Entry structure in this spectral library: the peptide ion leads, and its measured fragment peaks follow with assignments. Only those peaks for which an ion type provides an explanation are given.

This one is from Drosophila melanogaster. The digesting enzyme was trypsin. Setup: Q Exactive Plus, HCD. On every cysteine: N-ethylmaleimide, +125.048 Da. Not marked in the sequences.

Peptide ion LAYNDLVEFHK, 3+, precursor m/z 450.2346
mz: 102.056; intensity: 3; ion: E immonium
mz: 110.072; intensity: 27; ion: H immonium
mz: 120.081; intensity: 25; ion: F immonium
mz: 129.103; intensity: 16; ion: y1-H2O+
mz: 130.087; intensity: 7; ion: y1-NH3+
mz: 136.076; intensity: 100; ion: Y immonium
mz: 147.113; intensity: 14; ion: y1+
mz: 157.134; intensity: 41; ion: a2+
mz: 185.129; intensity: 19; ion: b2+
mz: 185.165; intensity: 6; ion: LV-CO internal
mz: 207.113; intensity: 29; ion: AY-CO internal
mz: 213.160; intensity: 4; ion: LV internal
mz: 229.119; intensity: 4; ion: DL internal
mz: 230.077; intensity: 7; ion: ND internal
mz: 235.108; intensity: 10; ion: AY internal
mz: 250.118; intensity: 4; ion: YN-CO internal
mz: 266.161; intensity: 9; ion: y2-H2O+
mz: 271.640; intensity: 3; ion: y4-H2O++
mz: 278.113; intensity: 9; ion: YN internal
mz: 284.172; intensity: 17; ion: y2+
mz: 285.135; intensity: 8; ion: FH internal
mz: 330.179; intensity: 5; ion: y5++
mz: 343.162; intensity: 4; ion: NDL internal
mz: 348.192; intensity: 4; ion: b3+
mz: 349.151; intensity: 3; ion: AYN internal
mz: 393.141; intensity: 23; ion: YND internal
mz: 414.177; intensity: 7; ion: EFH internal
mz: 431.241; intensity: 15; ion: y3+
mz: 462.235; intensity: 4; ion: b4+
mz: 464.178; intensity: 7; ion: AYND internal
mz: 501.257; intensity: 7; ion: y8++
mz: 513.242; intensity: 3; ion: VEFH internal
mz: 542.273; intensity: 6; ion: y4-H2O+
mz: 560.283; intensity: 28; ion: y4+
mz: 574.276; intensity: 8; ion: y9-NH3++
mz: 577.261; intensity: 15; ion: b5+
mz: 582.789; intensity: 13; ion: y9++
mz: 618.306; intensity: 11; ion: y10++
mz: 641.342; intensity: 3; ion: y5-H2O+
mz: 659.351; intensity: 32; ion: y5+
mz: 772.434; intensity: 10; ion: y6+
mz: 887.465; intensity: 17; ion: y7+
mz: 984.482; intensity: 3; ion: y8-NH3+
mz: 1001.504; intensity: 17; ion: y8+
Confidence: secure

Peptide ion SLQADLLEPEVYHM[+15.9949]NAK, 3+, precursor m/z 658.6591
mz: 136.076; intensity: 16; ion: Y immonium
mz: 147.113; intensity: 10; ion: y1+
mz: 172.108; intensity: 4; ion: QA-CO internal
mz: 173.129; intensity: 100; ion: a2+
mz: 183.113; intensity: 7; ion: b2-H2O+
mz: 199.108; intensity: 4; ion: EP-CO internal
mz: 199.181; intensity: 17; ion: LL-CO internal
mz: 200.103; intensity: 8; ion: QA internal
mz: 201.124; intensity: 50; ion: b2+
mz: 215.139; intensity: 9; ion: LE-CO internal
mz: 218.150; intensity: 4; ion: y2+
mz: 227.103; intensity: 8; ion: EP internal
mz: 227.176; intensity: 14; ion: LL internal
mz: 229.119; intensity: 18; ion: DL internal
mz: 242.150; intensity: 7; ion: LQ internal
mz: 243.134; intensity: 12; ion: LE internal
mz: 300.156; intensity: 21; ion: ADL internal
mz: 312.155; intensity: 4; ion: b3-NH3+
mz: 315.130; intensity: 10; ion: QAD internal
mz: 326.171; intensity: 6; ion: PEV internal
mz: 329.182; intensity: 13; ion: b3+
mz: 332.193; intensity: 3; ion: y3+
mz: 342.202; intensity: 9; ion: DLL internal
mz: 383.192; intensity: 10; ion: b4-NH3+
mz: 400.221; intensity: 12; ion: b4+
mz: 413.238; intensity: 6; ion: ADLL internal
mz: 428.212; intensity: 6; ion: LQAD internal
mz: 479.229; intensity: 7; ion: y4+
mz: 497.235; intensity: 4; ion: b5-H2O+
mz: 520.762; intensity: 9; ion: y9-CH4SO++
mz: 552.289; intensity: 3; ion: y5-CH4SO+
mz: 552.762; intensity: 66; ion: y9++
mz: 608.277; intensity: 26; ion: y10-H2O++
mz: 616.287; intensity: 13; ion: y5+
mz: 673.825; intensity: 11; ion: y11++
mz: 715.353; intensity: 6; ion: y6-CH4SO+
mz: 730.367; intensity: 6; ion: y12++
mz: 779.351; intensity: 16; ion: y6+
mz: 787.878; intensity: 7; ion: y13++
mz: 823.396; intensity: 13; ion: y14++
mz: 878.421; intensity: 14; ion: y7+
mz: 887.428; intensity: 4; ion: y15++
mz: 1007.463; intensity: 3; ion: y8+
mz: 1040.517; intensity: 25; ion: y9-CH4SO+
mz: 1086.503; intensity: 4; ion: y9-H2O+
mz: 1087.500; intensity: 6; ion: y9-H2O+ isotope
mz: 1104.515; intensity: 72; ion: y9+
mz: 1169.560; intensity: 6; ion: y10-CH4SO+
mz: 1215.552; intensity: 4; ion: y10-H2O+
mz: 1233.557; intensity: 17; ion: y10+
mz: 1346.641; intensity: 6; ion: y11+
Confidence: secure